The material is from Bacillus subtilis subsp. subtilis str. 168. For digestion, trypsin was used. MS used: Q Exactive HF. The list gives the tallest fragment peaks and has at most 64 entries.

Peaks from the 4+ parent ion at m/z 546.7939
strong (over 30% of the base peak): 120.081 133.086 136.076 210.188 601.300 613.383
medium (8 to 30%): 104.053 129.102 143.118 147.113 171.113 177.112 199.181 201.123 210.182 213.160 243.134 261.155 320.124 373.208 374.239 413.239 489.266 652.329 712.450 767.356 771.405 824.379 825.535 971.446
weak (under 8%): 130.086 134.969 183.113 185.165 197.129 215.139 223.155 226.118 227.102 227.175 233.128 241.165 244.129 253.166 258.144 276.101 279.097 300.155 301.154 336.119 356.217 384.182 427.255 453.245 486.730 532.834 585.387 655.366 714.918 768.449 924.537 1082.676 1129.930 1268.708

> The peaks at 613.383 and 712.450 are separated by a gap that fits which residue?
Subtraction gives 99.067, which matches the residue mass of valine (V) (99.068).

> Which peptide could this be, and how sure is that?
IRPVFVLLSGMFGDYDINK (very strong)

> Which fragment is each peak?
104.053 = M immonium; 120.081 = F immonium; 129.102 = y1-H2O+; 130.086 = y1-NH3+; 136.076 = Y immonium; 147.113 = y1+; 183.113 = int. LS-H2O; 185.165 = int. VL-CO; 197.129 = int. PV; 199.181 = int. LL-CO; 201.123 = int. LS; 213.160 = int. VL; 227.175 = int. LL; 244.129 = y2-NH3+; 253.166 = b2-NH3+; 258.144 = int. LSG; 261.155 = y2+; 276.101 = int. SGM; 279.097 = int. DY; 320.124 = int. FGD; 336.119 = int. GDY; 374.239 = y3+; 384.182 = y6++; 489.266 = y4+; 532.834 = b10-H2O++; 585.387 = a5+; 613.383 = b5+; 652.329 = y5+; 712.450 = b6+; 767.356 = y6+; 824.379 = y7+; 825.535 = b7+; 971.446 = y8+; 1082.676 = b10+